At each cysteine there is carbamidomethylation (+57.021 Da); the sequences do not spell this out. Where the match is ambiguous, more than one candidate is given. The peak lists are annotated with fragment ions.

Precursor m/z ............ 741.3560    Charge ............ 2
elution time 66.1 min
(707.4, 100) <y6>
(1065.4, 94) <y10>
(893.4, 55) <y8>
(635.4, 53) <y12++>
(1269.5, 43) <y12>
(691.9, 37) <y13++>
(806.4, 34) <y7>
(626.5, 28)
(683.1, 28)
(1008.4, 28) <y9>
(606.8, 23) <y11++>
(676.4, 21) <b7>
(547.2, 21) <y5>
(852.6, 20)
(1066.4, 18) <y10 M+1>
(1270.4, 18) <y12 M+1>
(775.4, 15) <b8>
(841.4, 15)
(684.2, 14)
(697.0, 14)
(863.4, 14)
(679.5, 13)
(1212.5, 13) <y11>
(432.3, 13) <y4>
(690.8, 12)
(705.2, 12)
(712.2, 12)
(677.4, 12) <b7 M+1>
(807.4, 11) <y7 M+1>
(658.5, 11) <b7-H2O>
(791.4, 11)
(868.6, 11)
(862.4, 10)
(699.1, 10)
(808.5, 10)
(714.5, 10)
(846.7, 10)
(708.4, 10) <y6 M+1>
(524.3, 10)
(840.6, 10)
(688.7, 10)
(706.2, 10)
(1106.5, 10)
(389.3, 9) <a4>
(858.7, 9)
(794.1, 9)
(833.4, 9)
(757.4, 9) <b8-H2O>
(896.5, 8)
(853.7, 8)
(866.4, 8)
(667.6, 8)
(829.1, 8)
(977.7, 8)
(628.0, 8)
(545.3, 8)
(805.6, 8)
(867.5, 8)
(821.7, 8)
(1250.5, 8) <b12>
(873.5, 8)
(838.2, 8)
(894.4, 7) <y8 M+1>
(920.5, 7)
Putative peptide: VLGFGDSVCDSLGR
ID confidence: 99%
Formula: C62H100N18O22S
Matched intensity: 60%
Bonds covered: 11 of 13
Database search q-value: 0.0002
Protein: Acrosin-binding protein (ACRBP, A0A8V0ZRI2)

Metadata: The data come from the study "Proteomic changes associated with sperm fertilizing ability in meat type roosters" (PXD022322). The sample comes from Gallus gallus. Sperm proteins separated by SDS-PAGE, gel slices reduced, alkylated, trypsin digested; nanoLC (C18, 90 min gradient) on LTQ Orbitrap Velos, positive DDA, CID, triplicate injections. Conditions of this sample: material: spermatozoa. Cleavage enzyme: trypsin. Instrument | LTQ Orbitrap Velos. Fragments were measured at unit resolution, so match them within 0.5 m/z.